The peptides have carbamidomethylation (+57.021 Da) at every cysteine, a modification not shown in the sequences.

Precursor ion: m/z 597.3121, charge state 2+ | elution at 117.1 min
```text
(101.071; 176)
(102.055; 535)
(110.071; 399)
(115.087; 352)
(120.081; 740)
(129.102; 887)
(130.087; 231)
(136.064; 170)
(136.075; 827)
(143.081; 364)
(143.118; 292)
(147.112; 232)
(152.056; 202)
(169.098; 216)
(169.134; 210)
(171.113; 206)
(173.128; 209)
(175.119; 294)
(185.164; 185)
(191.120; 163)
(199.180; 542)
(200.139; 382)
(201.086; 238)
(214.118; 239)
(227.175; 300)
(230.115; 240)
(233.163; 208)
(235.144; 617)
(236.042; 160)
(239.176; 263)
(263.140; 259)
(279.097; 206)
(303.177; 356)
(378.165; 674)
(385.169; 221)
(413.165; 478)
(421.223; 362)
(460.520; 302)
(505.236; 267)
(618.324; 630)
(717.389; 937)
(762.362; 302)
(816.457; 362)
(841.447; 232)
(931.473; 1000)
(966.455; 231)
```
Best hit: VYDVVISDGAR
Confidence: almost certain
Mods: none
Molecular formula: C52H84N14O18
Monoisotopic mass: 1192.6088 Da
Mass error: +0.7 ppm
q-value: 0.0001
Precursor neutral mass: 1192.610 Da
Stretches of unproven order: V1-Y2, S7-D8, G9-A10
Labelled peaks:
```text
(101.071; 176) ?
(102.055; 535) ?
(110.071; 399) ?
(115.087; 352) ?
(120.081; 740) ?
(129.102; 887) ?
(130.087; 231) ?
(136.064; 170) ?
(136.075; 827) imm Y
(143.081; 364) ?
(143.118; 292) ?
(147.112; 232) ?
(152.056; 202) ?
(169.098; 216) ?
(169.134; 210) ?
(171.113; 206) ?
(173.128; 209) ?
(175.119; 294) y1
(185.164; 185) ?
(191.120; 163) ?
(199.180; 542) ?
(200.139; 382) ?
(201.086; 238) ?
(214.118; 239) ?
(227.175; 300) ?
(230.115; 240) ?
(233.163; 208) ?
(235.144; 617) a2
(236.042; 160) ?
(239.176; 263) ?
(263.140; 259) b2
(279.097; 206) ?
(303.177; 356) y3
(378.165; 674) b3
(385.169; 221) ?
(413.165; 478) ?
(421.223; 362) ?
(460.520; 302) ?
(505.236; 267) y5
(618.324; 630) y6
(717.389; 937) y7
(762.362; 302) ?
(816.457; 362) y8
(841.447; 232) ?
(931.473; 1000) ?
(966.455; 231) ?
```

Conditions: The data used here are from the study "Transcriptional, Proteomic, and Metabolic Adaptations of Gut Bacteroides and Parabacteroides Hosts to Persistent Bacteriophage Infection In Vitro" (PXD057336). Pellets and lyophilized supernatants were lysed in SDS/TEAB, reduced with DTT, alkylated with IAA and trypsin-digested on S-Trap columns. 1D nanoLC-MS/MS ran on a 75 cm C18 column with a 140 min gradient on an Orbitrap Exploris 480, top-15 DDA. Digestion enzyme: trypsin. Measured on Orbitrap Exploris 480 (HCD).